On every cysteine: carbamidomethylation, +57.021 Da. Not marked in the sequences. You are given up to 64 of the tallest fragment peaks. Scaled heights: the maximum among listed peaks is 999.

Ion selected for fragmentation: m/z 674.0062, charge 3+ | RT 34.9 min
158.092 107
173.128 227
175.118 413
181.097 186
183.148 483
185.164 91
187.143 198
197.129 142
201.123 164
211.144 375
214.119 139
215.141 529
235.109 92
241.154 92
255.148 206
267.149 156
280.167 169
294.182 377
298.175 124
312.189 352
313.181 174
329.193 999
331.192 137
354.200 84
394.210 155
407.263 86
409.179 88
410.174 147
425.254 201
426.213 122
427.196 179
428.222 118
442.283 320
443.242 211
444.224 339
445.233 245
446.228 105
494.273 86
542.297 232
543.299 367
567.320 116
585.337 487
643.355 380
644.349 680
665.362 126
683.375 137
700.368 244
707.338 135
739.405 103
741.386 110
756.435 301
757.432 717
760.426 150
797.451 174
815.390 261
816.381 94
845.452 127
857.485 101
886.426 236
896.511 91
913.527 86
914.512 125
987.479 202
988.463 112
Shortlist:
  VNPTVFFDITADDE(+14.02)PLGR: 40%
Assignments:
mz,ion
175.12,y1
442.28,y4
585.34,y5
700.37,y6
815.39,y7
886.43,y8
987.48,y9
214.12,b2
158.09,y1-17
425.25,y4-17
567.32,y5-18
394.21,b4-18
280.17,int(PTV-18)
298.18,int(PTV)
410.17,int(FFD)
707.34,int(PTVFFD)

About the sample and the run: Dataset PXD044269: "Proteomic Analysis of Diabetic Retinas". Sampled organism(s): Mus musculus. The sample: strain: C57BL/6J; material: retina; extract: global proteome (no glycan enrichment). Proteolytic enzyme: trypsin. The mass spectrometer used was LTQ Orbitrap Velos, with HCD as the fragmentation method.